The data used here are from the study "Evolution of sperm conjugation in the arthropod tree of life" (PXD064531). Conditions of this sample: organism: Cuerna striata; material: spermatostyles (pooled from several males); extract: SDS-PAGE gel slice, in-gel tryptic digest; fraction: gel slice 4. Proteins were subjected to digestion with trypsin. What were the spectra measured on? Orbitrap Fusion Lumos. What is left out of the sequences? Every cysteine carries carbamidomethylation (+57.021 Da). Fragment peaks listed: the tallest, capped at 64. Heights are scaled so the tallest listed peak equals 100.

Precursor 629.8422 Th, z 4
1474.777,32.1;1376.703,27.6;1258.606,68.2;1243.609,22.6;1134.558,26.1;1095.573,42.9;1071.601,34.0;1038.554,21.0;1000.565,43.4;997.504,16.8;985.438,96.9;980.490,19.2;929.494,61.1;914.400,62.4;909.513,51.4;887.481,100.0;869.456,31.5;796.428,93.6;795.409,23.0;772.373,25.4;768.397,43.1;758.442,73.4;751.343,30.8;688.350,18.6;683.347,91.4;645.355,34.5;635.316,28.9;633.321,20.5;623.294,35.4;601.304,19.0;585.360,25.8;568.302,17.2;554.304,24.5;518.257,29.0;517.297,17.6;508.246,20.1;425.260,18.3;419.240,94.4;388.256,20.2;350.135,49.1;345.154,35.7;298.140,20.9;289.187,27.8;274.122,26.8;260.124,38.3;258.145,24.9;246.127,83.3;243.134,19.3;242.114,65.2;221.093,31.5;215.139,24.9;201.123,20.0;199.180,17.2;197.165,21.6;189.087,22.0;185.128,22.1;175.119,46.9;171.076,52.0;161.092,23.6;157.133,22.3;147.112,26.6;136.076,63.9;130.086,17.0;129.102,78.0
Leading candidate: KIITETQDIVLQHQTHINEQK
Estimated probability: 99%
Formula: C109H182N32O36
Monoisotopic mass: 2515.3395 Da
Precursor error: +0.1 ppm
Bond coverage: 11 of 20
Neutral mass: 2515.340 Da
Order not shown by the fragments: K1-E5, T6-Q7, L11-Q12, H16-I17, N18-Q20
Peak identities: 129.102: y(1)-18, 130.086: y(1)-17, 147.112: y(1), 258.145: y(2)-17, 518.257: y(4), 568.302: y(14)^3+, 585.360: b(5), 623.294: y(10)-17^2+, 688.350: y(11)^2+, 768.397: y(6), 869.456: y(7), 929.494: b(8), 980.490: y(8)-17, 997.504: y(8), 1134.558: y(9), 1474.777: y(12)